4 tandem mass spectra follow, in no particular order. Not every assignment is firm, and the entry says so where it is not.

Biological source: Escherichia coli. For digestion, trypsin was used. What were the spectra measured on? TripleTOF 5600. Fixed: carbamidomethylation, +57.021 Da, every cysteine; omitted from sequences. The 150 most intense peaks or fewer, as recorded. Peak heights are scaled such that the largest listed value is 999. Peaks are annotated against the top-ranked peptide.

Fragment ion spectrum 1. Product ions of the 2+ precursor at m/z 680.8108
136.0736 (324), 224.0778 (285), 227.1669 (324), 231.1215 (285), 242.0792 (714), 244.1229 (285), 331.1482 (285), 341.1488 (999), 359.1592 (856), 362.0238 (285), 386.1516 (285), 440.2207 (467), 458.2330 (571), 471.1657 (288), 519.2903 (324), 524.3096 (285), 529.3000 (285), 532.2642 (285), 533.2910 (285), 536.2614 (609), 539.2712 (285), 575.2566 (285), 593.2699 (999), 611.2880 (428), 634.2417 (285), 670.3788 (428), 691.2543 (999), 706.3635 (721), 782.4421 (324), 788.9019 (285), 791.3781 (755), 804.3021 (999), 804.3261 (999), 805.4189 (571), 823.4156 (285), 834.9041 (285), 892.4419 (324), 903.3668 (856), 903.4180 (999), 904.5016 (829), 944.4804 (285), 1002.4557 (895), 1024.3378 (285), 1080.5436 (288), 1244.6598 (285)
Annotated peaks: 471.17 (y3 +T[Phospho]DR) | 691.25 (y5 +GY) | 804.33 (y6 +L) | 903.42 (y7 +V) | 1002.46 (y8 +V) | 359.16 (b4) | 458.23 (b5 +V) | 670.38 (b7 +VL) | 536.26 (y4-H3PO4) | 593.27 (y5-H3PO4) | 706.36 (y6-H3PO4) | 805.42 (y7-H3PO4) | 904.50 (y8-H3PO4) | 242.08 (b3-H2O) | 341.15 (b4-H2O) | 440.22 (b5-H2O) | 136.07 (Y immonium)
First choice: DGSVVVLGYT[Phospho]DR, 90%

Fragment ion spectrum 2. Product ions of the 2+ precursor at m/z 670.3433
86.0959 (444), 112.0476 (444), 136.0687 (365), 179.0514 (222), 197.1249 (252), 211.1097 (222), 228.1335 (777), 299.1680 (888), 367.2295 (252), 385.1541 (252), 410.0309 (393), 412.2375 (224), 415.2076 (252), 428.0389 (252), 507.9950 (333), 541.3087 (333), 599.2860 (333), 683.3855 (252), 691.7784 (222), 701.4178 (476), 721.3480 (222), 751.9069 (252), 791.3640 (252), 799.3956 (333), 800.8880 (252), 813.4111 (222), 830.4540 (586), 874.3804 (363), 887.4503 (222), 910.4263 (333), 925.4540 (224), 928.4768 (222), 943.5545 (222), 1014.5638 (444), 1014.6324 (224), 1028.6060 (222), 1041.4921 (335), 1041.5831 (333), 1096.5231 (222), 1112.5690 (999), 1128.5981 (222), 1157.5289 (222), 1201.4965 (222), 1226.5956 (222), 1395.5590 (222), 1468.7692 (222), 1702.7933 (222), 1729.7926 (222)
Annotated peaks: 385.15 (y3 +AS[Phospho]K) | 599.29 (y5 +TI) | 799.40 (y7 +TV) | 1112.57 (y10 +ALE) | 1226.60 (y11 +N) | 228.13 (b2 +IN) | 299.17 (b3 +A) | 541.31 (b5 +LE) | 701.42 (y7-H3PO4) | 830.45 (y8-H3PO4) | 910.43 (y8-H2O) | 943.55 (y9-H3PO4) | 1014.56 (y10-H3PO4) | 211.11 (b2-NH3) | 86.10 (L/I immonium)
First choice: INALETVTIAS[Phospho]K, 90%

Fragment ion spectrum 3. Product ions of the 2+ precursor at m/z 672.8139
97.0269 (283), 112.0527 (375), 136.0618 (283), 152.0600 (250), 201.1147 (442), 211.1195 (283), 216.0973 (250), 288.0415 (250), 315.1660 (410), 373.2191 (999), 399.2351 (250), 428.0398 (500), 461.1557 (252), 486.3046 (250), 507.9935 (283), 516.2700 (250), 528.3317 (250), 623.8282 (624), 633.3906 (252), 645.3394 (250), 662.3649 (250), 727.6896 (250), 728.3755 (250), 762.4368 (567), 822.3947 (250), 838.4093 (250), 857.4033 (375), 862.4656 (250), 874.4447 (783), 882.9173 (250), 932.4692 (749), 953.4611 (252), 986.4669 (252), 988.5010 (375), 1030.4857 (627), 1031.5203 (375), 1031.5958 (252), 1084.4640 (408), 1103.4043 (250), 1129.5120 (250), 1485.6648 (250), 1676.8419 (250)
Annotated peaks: 373.22 (y3 +PTR) | 486.30 (y4 +I) | 216.10 (b2 +SQ) | 315.17 (b3 +V) | 623.83 (precursor-H3PO4^2)
First choice: SQVS[Phospho]TEFIPTR, 55%; or SQVST[Phospho]EFIPTR, 35%
These differ only in where the modification sits.

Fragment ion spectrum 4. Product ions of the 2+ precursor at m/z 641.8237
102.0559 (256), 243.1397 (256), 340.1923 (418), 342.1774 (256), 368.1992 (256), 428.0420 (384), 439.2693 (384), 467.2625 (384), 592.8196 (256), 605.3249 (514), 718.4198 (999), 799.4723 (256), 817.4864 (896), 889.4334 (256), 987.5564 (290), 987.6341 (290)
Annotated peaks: 605.32 (y7) | 718.42 (y8 +L) | 817.49 (y9 +V) | 799.47 (y9-H2O) | 368.20 (b5-H3PO4) | 467.26 (b6-H3PO4)
First choice: S[Phospho]AGGIVLTGSAAAK, 60%